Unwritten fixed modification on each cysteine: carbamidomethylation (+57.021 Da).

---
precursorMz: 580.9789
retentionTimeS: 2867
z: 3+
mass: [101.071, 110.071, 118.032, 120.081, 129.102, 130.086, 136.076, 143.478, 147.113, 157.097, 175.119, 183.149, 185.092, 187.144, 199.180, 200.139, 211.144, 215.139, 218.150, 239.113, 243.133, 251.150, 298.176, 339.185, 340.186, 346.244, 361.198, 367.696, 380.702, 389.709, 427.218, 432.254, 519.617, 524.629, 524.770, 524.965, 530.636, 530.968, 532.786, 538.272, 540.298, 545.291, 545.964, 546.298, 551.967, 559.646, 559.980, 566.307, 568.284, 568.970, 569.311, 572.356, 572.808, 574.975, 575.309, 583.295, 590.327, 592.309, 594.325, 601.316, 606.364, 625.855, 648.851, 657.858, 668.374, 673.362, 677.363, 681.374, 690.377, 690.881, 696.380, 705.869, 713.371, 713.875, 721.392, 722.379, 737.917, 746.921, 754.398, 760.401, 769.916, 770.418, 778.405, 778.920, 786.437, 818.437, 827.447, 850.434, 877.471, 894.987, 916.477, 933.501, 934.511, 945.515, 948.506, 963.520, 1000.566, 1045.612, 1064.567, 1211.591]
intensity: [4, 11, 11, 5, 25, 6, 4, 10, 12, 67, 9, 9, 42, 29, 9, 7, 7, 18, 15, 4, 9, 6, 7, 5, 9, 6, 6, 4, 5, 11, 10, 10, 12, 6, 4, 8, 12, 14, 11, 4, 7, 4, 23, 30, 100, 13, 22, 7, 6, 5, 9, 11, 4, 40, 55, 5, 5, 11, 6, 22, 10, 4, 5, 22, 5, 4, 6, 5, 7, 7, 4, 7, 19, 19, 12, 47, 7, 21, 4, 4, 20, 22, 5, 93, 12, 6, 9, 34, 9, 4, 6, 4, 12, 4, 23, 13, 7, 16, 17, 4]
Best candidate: SPLEIHTIEDM[Oxidation]IKAK
Match confidence: confident
Chemical formula: C76H129N19O25S; Theoretical neutral mass: 1739.9128 Da; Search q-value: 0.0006; Precursor neutral mass: 1739.915 Da; Residues the ladder does not order: M11-I12
What each peak is: 110.071 [immonium H], 129.102 [y1-18], 130.086 [y1-17], 147.113 [y1], 157.097 [a2], 183.149 [PL-28 internal], 185.092 [b2], 187.144 [TI-28 internal], 200.139 [y2-18], 211.144 [PL internal], 215.139 [TI internal], 218.150 [y2], 239.113 [HT internal], 243.133 [LE internal], 251.150 [IH internal], 298.176 [b3], 339.185 [b6^2+], 340.186 [PLE internal], 346.244 [y3], 361.198 [y6^2+], 380.702 [b7-18^2+], 389.709 [b7^2+], 427.218 [b4], 519.617 [y13^3+], 532.786 [y9^2+], 540.298 [b5], 551.967 [y14^3+], 559.646 [prec-64^3+], 559.980 [prec-64^3+ isotope], 568.284 [b10^2+], 574.975 [prec-18^3+], 575.309 [prec-18^3+ isotope], 590.327 [PLEIH internal], 592.309 [y10-18^2+], 601.316 [y10^2+], 606.364 [y5], 625.855 [y11-64^2+], 648.851 [y11-18^2+], 657.858 [y11^2+], 677.363 [b6], 690.377 [y12-64^2+], 690.881 [y12-64^2+ isotope], 713.371 [y12-18^2+], 713.875 [y12-18^2+ isotope], 721.392 [y6], 722.379 [y12^2+], 746.921 [y13-64^2+], 760.401 [b7-18], 769.916 [y13-18^2+], 770.418 [y13-18^2+ isotope], 778.405 [b7], 778.920 [y13^2+], 786.437 [y7-64], 818.437 [y14-18^2+], 827.447 [y14^2+], 850.434 [y7], 945.515 [y8-18], 963.520 [y8], 1000.566 [y9-64], 1064.567 [y9]

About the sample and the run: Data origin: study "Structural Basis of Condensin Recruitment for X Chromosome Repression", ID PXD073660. The analysed material came from Caenorhabditis elegans. Cleaved with trypsin. The measurements were made on Orbitrap Ascend.